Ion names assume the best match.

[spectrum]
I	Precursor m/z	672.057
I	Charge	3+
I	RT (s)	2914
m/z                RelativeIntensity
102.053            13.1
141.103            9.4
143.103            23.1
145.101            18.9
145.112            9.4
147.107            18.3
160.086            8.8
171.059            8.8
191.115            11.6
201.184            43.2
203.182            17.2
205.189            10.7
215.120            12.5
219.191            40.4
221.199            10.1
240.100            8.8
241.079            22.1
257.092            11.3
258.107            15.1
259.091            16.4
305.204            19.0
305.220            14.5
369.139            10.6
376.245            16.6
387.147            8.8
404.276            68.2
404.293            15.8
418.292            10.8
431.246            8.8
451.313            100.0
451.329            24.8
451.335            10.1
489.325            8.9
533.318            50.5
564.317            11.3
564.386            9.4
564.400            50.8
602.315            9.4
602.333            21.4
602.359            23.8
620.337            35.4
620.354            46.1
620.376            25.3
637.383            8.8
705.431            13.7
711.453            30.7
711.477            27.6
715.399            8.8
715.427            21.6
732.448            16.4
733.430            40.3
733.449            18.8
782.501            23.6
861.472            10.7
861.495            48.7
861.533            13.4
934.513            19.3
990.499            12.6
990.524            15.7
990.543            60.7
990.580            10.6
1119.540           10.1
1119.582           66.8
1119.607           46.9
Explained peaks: 451.313 (y1), 404.276 (b1), 1119.582 (b7), 990.543 (b6), 564.400 (y2), 533.318 (b2), 861.495 (b5), 620.354 (b3), 711.477 (y3), 782.501 (y4), 241.079 (EE-H2O internal), 715.427 (b4-H2O), 733.449 (b4), 259.091 (EE internal), 258.107 (QE internal), 369.139 (QEE-H2O internal), 387.147 (QEE internal)
Best candidate: [+304.2054]-VESLQEEIAFLK[+304.2054]
Assignment confidence: 99%
Molecular formula: C78[13C]14H152N20[15N]2O27 | Matched intensity: 45% | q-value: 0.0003 | From protein: Vimentin (Vim, P20152)

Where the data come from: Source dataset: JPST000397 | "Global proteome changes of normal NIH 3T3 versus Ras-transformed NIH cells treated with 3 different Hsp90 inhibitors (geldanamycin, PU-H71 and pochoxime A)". Organism: Mus musculus. Sample conditions: material: cultured fibroblast cells; time: 24 h treatment; medium: DMEM with 10% fetal bovine serum; mixed in run: normal NIH-3T3 and Ras-transformed NIH-3T3 cells treated with vehicle (DMSO), geldanamycin, PU-H71 or pochoxime A. The protein sample was treated with trypsin for digestion. Which instrument? TripleTOF 5600.